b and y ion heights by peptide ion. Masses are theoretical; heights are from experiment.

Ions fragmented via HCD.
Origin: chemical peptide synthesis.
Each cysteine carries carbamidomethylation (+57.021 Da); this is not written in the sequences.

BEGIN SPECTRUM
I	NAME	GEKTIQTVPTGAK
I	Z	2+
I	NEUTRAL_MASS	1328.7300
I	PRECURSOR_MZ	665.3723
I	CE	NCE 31
Peak,m/z,intensidade,atribuição
1,147.113,13.4,y1
2,187.071,4.0,b2
3,218.150,3.3,y2
4,275.171,8.6,y3
5,315.166,13.0,b3
6,376.219,3.4,y4
7,416.214,22.5,b4
8,473.272,100.0,y5
9,508.293,1.4,y10++
10,529.298,12.6,b5
11,572.340,53.4,y6
12,636.862,1.5,y12++
13,657.357,8.3,b6
14,673.388,31.2,y7
15,758.404,2.8,b7
16,801.446,41.6,y8
17,857.473,12.0,b8
18,914.531,39.2,y9
19,1015.578,45.3,y10
20,1143.673,3.9,y11
END SPECTRUM

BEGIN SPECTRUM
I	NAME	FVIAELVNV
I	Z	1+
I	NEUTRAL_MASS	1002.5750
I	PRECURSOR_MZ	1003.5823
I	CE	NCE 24
Peak,m/z,intensidade,atribuição
1,232.129,5.0,y2
2,444.282,7.0,y4
3,560.308,45.7,b5
4,573.324,7.5,y5
5,644.361,6.0,y6
6,673.392,100.0,b6
7,772.460,82.9,b7
8,886.503,27.6,b8
END SPECTRUM

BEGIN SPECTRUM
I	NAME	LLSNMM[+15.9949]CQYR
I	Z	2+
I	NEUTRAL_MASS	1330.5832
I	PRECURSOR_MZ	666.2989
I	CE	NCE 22
Peak,m/z,intensidade,atribuição
1,175.119,13.5,y1
2,227.175,43.1,b2
3,314.207,12.9,b3
4,338.182,11.6,y2
5,428.250,5.6,b4
6,452.677,4.4,y6++
7,466.241,6.8,y3
8,509.699,7.1,y7++
9,553.215,100.0,y8++
10,559.291,5.1,b5
11,609.757,27.6,y9++
12,626.271,20.9,y4
13,773.307,32.0,y5
14,904.347,19.5,y6
15,1018.390,24.6,y7
16,1105.422,96.1,y8
17,1157.479,3.3,b9
18,1218.506,3.6,y9
END SPECTRUM

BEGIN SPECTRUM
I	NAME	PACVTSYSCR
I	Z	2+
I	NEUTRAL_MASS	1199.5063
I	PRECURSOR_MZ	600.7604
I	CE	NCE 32
Peak,m/z,intensidade,atribuição
1,169.097,33.9,b2
2,175.119,4.7,y1
3,329.128,56.4,b3
4,335.150,2.8,y2
5,422.182,8.5,y3
6,428.196,9.2,b4
7,516.716,2.3,y8++
8,529.244,2.3,b5
9,552.234,0.2,y9++
10,585.245,12.2,y4
11,616.276,0.8,b6
12,672.277,34.6,y5
13,773.325,100.0,y6
14,872.393,49.0,y7
15,1032.424,70.9,y8
16,1103.461,46.8,y9
END SPECTRUM

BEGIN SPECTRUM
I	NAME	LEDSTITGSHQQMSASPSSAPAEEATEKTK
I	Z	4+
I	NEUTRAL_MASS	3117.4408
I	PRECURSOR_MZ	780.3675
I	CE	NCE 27
Peak,m/z,intensidade,atribuição
1,147.113,1.5,y1
2,243.134,59.9,b2
3,248.160,3.7,y2
4,358.161,23.5,b3
5,376.255,4.2,y3
6,445.193,7.2,b4
7,468.238,1.2,y8++
8,482.575,2.2,y14+++
9,505.298,3.0,y4
10,546.241,7.4,b5
11,552.283,77.0,y10++
12,585.275,2.0,b11++
13,587.801,11.0,y11++
14,606.346,4.3,y5
15,631.317,7.2,y12++
16,649.305,3.2,b12++
17,659.325,5.7,b6
18,674.833,1.6,y13++
19,677.383,7.3,y6
20,693.328,1.9,y20+++
21,723.360,61.8,y14++
22,739.015,3.9,y21+++
23,758.341,2.7,b14++
24,760.372,1.8,b7
25,766.876,23.4,y15++
26,768.025,2.9,y22+++
27,787.033,17.9,y23+++
28,793.859,3.3,b15++
29,802.394,9.5,y16++
30,806.425,7.7,y7
31,820.715,41.0,y24+++
32,837.375,6.0,b16++
33,845.910,13.0,y17++
34,858.410,24.4,y25+++
35,892.092,16.1,y26+++
36,911.430,9.1,y18++
37,921.103,12.4,y27+++
38,929.418,1.6,b18++
39,935.468,11.3,y8
40,959.445,44.8,y28+++
41,975.460,5.0,y19++
42,1002.460,10.1,y29+++
43,1006.505,10.0,y9
44,1039.489,3.5,y20++
45,1103.558,100.0,y10
46,1108.018,2.7,y21++
47,1151.534,1.5,y22++
48,1174.595,8.4,y11
49,1180.045,4.4,y23++
50,1230.569,10.3,y24++
51,1261.627,8.4,y12
52,1287.111,1.3,y25++
53,1348.659,5.8,y13
54,1445.712,19.0,y14
55,1532.744,2.6,y15
56,1673.744,1.7,b16
END SPECTRUM

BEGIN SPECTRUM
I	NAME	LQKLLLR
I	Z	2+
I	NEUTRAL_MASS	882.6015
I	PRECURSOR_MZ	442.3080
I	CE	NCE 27
Peak,m/z,intensidade,atribuição
1,175.119,7.4,y1
2,242.150,39.2,b2
3,288.203,5.7,y2
4,321.737,12.7,y5++
5,370.245,2.5,b3
6,385.766,12.4,y6++
7,401.287,16.9,y3
8,483.329,5.2,b4
9,514.371,41.2,y4
10,596.413,1.4,b5
11,642.466,100.0,y5
12,709.497,1.0,b6
13,770.525,7.1,y6
END SPECTRUM

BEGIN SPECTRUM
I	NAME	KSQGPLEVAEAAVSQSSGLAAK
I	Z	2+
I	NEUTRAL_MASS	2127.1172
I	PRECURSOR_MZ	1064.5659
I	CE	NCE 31
Peak,m/z,intensidade,atribuição
1,147.113,26.8,y1
2,218.150,31.4,y2
3,289.187,38.3,y3
4,344.193,28.3,b3
5,401.214,16.5,b4
6,402.271,13.7,y4
7,459.293,33.2,y5
8,546.325,34.4,y6
9,555.793,12.1,b11++
10,591.312,17.9,b12++
11,611.351,18.9,b6
12,633.357,49.4,y7
13,640.846,21.1,b13++
14,740.394,36.5,b7
15,761.415,12.8,y8
16,839.462,44.0,b8
17,848.447,100.0,y9
18,864.462,8.6,y18++
19,910.499,24.7,b9
20,947.516,46.2,y10
21,957.002,10.5,y20++
22,1000.518,11.8,y21++
23,1018.553,51.4,y11
24,1039.542,23.7,b10
25,1089.590,59.9,y12
26,1110.579,36.5,b11
27,1181.616,43.4,b12
28,1218.632,36.8,y13
29,1280.684,58.3,b13
30,1289.670,95.7,y14
31,1367.717,13.6,b14
32,1388.738,65.6,y15
33,1517.781,15.4,y16
34,1727.917,19.1,y18
35,1784.939,25.4,y19
END SPECTRUM

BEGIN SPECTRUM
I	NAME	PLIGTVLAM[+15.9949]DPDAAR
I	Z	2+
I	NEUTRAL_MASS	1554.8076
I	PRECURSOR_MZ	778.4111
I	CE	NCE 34
Peak,m/z,intensidade,atribuição
1,175.119,8.7,y1
2,211.144,80.2,b2
3,246.156,2.6,y2
4,317.193,25.5,y3
5,324.228,11.5,b3
6,381.250,7.2,b4
7,396.171,0.3,y7++
8,432.220,0.5,y4
9,482.297,7.2,b5
10,488.232,1.0,y9++
11,529.273,100.0,y5
12,581.366,6.1,b6
13,644.300,7.1,y6
14,673.343,0.9,y13++
15,694.450,2.4,b7
16,765.487,0.5,b8
17,791.335,10.3,y7
18,862.372,23.9,y8
19,975.456,26.1,y9
20,1027.549,1.1,b10
21,1074.525,10.6,y10
22,1175.573,5.0,y11
23,1232.594,19.4,y12
24,1345.678,11.1,y13
25,1458.762,1.2,y14
END SPECTRUM

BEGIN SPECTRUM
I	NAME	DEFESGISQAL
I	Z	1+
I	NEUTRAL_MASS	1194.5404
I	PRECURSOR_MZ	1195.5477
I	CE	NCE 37
Peak,m/z,intensidade,atribuição
1,132.102,9.6,y1
2,245.077,100.0,b2
3,392.145,32.0,b3
4,521.188,9.7,b4
5,665.241,6.1,b6
END SPECTRUM

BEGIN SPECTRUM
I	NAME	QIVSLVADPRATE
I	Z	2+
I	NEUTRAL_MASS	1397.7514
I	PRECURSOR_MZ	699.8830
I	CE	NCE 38
Peak,m/z,intensidade,atribuição
1,148.060,0.5,y1
2,242.150,10.3,b2
3,249.108,0.4,y2
4,320.145,0.1,y3
5,341.218,2.9,b3
6,428.250,1.2,b4
7,476.246,0.6,y4
8,541.334,0.4,b5
9,573.299,100.0,y5
10,688.326,0.4,y6
11,759.363,1.3,y7
12,858.432,2.3,y8
13,971.516,1.1,y9
14,1058.548,3.3,y10
15,1157.616,3.1,y11
16,1270.700,0.2,y12
END SPECTRUM

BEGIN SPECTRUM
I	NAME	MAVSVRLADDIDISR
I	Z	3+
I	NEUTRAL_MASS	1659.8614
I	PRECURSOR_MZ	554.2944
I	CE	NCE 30
Peak,m/z,intensidade,atribuição
1,175.119,32.0,y1
2,203.085,28.5,b2
3,262.151,2.4,y2
4,302.153,5.1,b3
5,375.235,14.4,y3
6,488.254,1.7,b5
7,490.262,15.1,y4
8,587.315,3.5,y10++
9,603.346,7.8,y5
10,636.849,8.0,y11++
11,680.365,67.6,y12++
12,718.373,6.7,y6
13,729.899,100.0,y13++
14,765.418,62.3,y14++
15,833.400,2.5,y7
16,904.437,2.1,y8
17,1058.530,1.7,b10
END SPECTRUM

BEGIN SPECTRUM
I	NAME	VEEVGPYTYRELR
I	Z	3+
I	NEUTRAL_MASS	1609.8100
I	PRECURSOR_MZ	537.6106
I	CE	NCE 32
Peak,m/z,intensidade,atribuição
1,175.119,6.4,y1
2,229.118,28.5,b2
3,288.203,19.1,y2
4,358.161,10.1,b3
5,368.709,0.7,y5++
6,417.246,0.9,y3
7,419.233,1.7,y6++
8,457.229,0.8,b4
9,500.764,1.9,y7++
10,549.291,12.3,y8++
11,577.801,57.4,y9++
12,627.336,46.4,y10++
13,691.857,100.0,y11++
14,756.378,50.9,y12++
15,1154.595,0.4,y9
END SPECTRUM

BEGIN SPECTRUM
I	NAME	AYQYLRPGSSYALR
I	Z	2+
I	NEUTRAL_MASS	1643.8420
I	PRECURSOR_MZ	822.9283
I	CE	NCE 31
Peak,m/z,intensidade,atribuição
1,175.119,56.3,y1
2,235.108,13.6,b2
3,288.203,2.8,y2
4,359.240,2.8,y3
5,363.166,32.6,b3
6,425.725,2.5,y8++
7,503.775,3.2,y9++
8,522.303,2.2,y4
9,526.230,11.8,b4
10,560.317,3.7,y10++
11,562.280,2.2,b10++
12,609.336,2.4,y5
13,639.314,4.9,b5
14,641.849,6.0,y11++
15,643.812,1.9,b11++
16,679.330,4.7,b12++
17,696.367,1.4,y6
18,705.878,5.6,y12++
19,735.872,1.3,b13++
20,753.389,3.4,y7
21,787.410,3.7,y13++
22,795.415,30.5,b6
23,850.442,100.0,y8
24,949.489,1.2,b8
25,1006.543,1.0,y9
26,1036.521,1.5,b9
27,1119.627,0.6,y10
28,1123.553,7.2,b10
29,1282.690,0.9,y11
30,1286.616,5.9,b11
31,1357.654,13.0,b12
32,1470.738,17.1,b13
END SPECTRUM

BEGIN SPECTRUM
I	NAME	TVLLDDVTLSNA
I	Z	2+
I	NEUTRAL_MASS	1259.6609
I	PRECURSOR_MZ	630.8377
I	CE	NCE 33
Peak,m/z,intensidade,atribuição
1,201.123,100.0,b2
2,204.098,39.7,y2
3,291.130,22.0,y3
4,314.207,42.5,b3
5,404.214,4.8,y4
6,427.292,11.4,b4
7,542.318,11.6,b5
8,657.345,32.3,b6
9,756.414,7.9,b7
10,857.461,11.7,b8
END SPECTRUM